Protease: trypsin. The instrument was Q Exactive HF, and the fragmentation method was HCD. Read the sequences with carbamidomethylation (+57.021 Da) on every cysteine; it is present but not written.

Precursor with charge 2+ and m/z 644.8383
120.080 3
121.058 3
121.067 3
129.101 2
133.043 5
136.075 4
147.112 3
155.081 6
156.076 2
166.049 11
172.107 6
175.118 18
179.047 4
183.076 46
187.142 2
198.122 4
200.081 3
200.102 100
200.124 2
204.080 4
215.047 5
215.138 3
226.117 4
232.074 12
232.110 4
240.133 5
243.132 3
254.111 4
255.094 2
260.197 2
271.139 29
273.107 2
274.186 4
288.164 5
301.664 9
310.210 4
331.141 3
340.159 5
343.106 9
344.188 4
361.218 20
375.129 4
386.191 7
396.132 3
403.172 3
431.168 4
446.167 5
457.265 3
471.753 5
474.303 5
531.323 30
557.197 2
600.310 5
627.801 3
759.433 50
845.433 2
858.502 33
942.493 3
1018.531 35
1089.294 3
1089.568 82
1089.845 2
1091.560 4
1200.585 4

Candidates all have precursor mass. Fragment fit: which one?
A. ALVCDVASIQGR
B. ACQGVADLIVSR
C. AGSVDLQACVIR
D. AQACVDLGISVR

D, peptide AQACVDLGISVR.

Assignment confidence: near certain
Assignments:
C(cam) immonium	133.043
a2	172.107
y1	175.118
b2-NH3	183.076
b2	200.102
int(AC-CO)	204.080
int(AC)	232.074
b3-NH3	254.111
b3	271.139
y2	274.186
int(ACV)	331.141
y3-NH3	344.188
y3	361.218
int(CVD)	375.129
a4	403.172
b4	431.168
int(ACVD)	446.167
y4	474.303
y5	531.323
y11-H2O++	600.310
y7	759.433
y8	858.502
y9	1018.531
y10	1089.568